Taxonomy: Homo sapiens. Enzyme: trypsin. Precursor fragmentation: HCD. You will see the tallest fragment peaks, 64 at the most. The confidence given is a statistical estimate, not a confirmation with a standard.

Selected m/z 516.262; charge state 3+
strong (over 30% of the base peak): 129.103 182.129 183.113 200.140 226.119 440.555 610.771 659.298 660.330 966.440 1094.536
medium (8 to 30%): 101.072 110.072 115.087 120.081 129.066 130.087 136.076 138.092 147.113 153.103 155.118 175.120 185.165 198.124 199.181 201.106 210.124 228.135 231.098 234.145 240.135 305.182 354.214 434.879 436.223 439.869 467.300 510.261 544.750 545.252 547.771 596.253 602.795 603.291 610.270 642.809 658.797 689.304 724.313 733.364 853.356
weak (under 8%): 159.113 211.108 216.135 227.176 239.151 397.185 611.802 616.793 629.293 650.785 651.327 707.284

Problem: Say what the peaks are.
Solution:
200.140	a2
660.330	y11^2
129.103	y1-18
1094.536	y9
966.440	y8
440.555	y11^3
147.113	y1
853.356	y7
210.124	b2-18
234.145	y2
130.087	y1-17
228.135	b2
603.291	y10-17^2
596.253	y5
602.795	y10-18^2
305.182	y3
510.261	parent-18^3
724.313	y6
354.214	internal PQK
547.771	y9^2
101.072	a1
436.223	y4
467.300	internal PQKL
651.327	y11-18^2
211.108	b2-17
707.284	y6-17
216.135	y2-18
611.802	y10^2

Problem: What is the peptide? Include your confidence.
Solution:
1) QVPQKLEQC(+57.02)MASK [firm]